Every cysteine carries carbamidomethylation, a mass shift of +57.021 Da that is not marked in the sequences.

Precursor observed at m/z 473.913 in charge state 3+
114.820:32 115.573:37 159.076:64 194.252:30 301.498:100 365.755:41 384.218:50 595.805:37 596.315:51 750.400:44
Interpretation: TGAGTGHAPGANRPR
Conf.: about even
Interpreted peaks: b2 159.076 | y7^2+ 384.218 | y12^2+ 595.805 | y5-NH3 596.315 | y7-NH3 750.400

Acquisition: organism=Streptomyces peucetius subsp. caesius. The digest was prepared with trypsin. Mass spectrometer: Q Exactive HF. Fragmentation method: HCD.